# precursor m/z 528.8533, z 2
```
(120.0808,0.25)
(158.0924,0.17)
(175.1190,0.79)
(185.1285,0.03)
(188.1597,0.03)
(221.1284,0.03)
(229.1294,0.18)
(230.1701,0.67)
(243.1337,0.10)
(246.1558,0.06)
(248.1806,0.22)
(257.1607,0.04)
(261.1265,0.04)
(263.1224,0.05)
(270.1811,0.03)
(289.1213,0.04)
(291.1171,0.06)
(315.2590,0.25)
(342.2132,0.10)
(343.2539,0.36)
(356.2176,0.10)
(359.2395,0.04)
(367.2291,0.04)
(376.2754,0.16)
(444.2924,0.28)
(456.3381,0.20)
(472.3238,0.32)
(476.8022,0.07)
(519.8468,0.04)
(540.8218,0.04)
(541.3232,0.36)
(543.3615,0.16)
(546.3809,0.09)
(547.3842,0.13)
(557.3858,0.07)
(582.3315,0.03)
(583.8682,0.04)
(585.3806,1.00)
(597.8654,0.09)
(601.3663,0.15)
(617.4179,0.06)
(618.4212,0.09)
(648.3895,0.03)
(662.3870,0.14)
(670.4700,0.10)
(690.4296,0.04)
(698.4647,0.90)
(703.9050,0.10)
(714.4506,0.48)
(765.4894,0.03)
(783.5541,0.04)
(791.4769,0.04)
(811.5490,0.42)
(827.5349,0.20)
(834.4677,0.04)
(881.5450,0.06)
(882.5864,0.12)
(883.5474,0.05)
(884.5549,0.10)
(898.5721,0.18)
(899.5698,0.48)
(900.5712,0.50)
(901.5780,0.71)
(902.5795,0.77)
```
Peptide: (tmt)-LLELIAR
Match confidence: 0.40
Runners-up: (tmt)-LLLEIAR (0.20); (tmt)-LLLELAR (0.05); (tmt)-ILIEIAR (0.05); other (0.30)
Observed mass: 1055.692 Da
Explained peaks for the first candidate:
```
(120.0808,0.25) "?"
(158.0924,0.17) "y1-NH3+"
(175.1190,0.79) "y1+"
(185.1285,0.03) "internal-IA"
(188.1597,0.03) "?"
(221.1284,0.03) "?"
(229.1294,0.18) "y2-NH3+"
(230.1701,0.67) "cleaved tag"
(243.1337,0.10) "internal-LE"
(246.1558,0.06) "y2+"
(248.1806,0.22) "?"
(257.1607,0.04) "?"
(261.1265,0.04) "?"
(263.1224,0.05) "?"
(270.1811,0.03) "?"
(289.1213,0.04) "?"
(291.1171,0.06) "?"
(315.2590,0.25) "a1+"
(342.2132,0.10) "y3-NH3+"
(343.2539,0.36) "b1+"
(356.2176,0.10) "internal-LEL"
(359.2395,0.04) "y3+"
(367.2291,0.04) "?"
(376.2754,0.16) "?"
(444.2924,0.28) "?"
(456.3381,0.20) "b2+"
(472.3238,0.32) "y4+"
(476.8022,0.07) "?"
(519.8468,0.04) "precursor-H2O++"
(540.8218,0.04) "?"
(541.3232,0.36) "?"
(543.3615,0.16) "?"
(546.3809,0.09) "?"
(547.3842,0.13) "?"
(557.3858,0.07) "a3+"
(582.3315,0.03) "?"
(583.8682,0.04) "?"
(585.3806,1.00) "b3+"
(597.8654,0.09) "?"
(601.3663,0.15) "y5+"
(617.4179,0.06) "?"
(618.4212,0.09) "?"
(648.3895,0.03) "?"
(662.3870,0.14) "?"
(670.4700,0.10) "a4+"
(690.4296,0.04) "?"
(698.4647,0.90) "b4+"
(703.9050,0.10) "?"
(714.4506,0.48) "y6+"
(765.4894,0.03) "?"
(783.5541,0.04) "a5+"
(791.4769,0.04) "?"
(811.5490,0.42) "b5+"
(827.5349,0.20) "?"
(834.4677,0.04) "?"
(881.5450,0.06) "?"
(882.5864,0.12) "b6+"
(883.5474,0.05) "?"
(884.5549,0.10) "?"
(898.5721,0.18) "?"
(899.5698,0.48) "?"
(900.5712,0.50) "?"
(901.5780,0.71) "?"
(902.5795,0.77) "?"
```

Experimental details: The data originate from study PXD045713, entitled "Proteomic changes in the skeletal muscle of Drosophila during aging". The origin of the sample is Drosophila melanogaster. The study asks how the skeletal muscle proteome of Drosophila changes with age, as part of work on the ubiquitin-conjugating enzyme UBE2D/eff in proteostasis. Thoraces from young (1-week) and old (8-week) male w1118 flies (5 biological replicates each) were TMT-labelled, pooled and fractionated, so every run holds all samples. Recorded for this sample: run type: fraction series; strain: w1118; material: thorax (skeletal muscle), male; mixed conditions: age 1 week and 8 weeks; fraction: 11. Proteins were proteolysed with trypsin. Fragmentation: HCD; instrument: Orbitrap Fusion.